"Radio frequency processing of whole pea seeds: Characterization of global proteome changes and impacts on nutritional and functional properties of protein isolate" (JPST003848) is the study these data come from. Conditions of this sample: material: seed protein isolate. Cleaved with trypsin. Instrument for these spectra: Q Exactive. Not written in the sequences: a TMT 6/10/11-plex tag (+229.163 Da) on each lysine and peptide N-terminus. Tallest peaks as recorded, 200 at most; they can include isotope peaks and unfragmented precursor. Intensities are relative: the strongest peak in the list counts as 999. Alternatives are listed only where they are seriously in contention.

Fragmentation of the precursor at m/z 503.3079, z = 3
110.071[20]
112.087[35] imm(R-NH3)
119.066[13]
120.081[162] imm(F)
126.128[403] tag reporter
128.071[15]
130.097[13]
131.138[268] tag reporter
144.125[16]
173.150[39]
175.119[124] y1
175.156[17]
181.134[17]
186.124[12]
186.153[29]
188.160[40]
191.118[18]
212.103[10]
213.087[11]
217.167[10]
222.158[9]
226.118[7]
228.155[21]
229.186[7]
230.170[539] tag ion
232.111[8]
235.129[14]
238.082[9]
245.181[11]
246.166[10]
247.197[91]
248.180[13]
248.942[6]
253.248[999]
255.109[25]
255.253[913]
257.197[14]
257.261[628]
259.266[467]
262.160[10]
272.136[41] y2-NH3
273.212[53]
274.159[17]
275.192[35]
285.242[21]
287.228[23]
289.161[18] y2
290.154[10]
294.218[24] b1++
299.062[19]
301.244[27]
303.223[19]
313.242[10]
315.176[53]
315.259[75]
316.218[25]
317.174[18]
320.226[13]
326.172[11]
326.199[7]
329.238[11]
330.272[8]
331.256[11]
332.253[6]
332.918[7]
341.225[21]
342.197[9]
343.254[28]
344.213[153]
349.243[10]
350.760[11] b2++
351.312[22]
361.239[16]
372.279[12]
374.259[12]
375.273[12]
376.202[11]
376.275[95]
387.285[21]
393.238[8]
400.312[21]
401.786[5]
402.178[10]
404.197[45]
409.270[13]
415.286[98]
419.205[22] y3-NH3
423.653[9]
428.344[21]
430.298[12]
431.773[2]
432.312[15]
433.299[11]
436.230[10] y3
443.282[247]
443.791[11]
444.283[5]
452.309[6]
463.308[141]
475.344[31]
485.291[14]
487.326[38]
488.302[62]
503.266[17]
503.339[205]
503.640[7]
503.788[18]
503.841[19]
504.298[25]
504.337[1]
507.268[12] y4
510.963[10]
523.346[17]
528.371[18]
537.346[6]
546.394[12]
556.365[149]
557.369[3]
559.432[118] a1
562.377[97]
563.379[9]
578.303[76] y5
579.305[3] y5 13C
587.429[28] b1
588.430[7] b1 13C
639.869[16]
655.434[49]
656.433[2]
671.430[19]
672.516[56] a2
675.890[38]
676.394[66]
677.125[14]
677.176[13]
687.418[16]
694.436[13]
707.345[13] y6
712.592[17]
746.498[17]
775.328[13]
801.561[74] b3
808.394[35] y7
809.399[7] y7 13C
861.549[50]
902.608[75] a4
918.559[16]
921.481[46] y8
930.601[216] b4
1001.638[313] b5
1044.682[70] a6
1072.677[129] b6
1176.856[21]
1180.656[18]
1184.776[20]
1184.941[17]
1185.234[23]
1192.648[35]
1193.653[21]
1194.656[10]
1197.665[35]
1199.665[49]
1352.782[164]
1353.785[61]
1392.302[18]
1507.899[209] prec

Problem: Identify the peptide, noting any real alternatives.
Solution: KLTEAAFNR, secure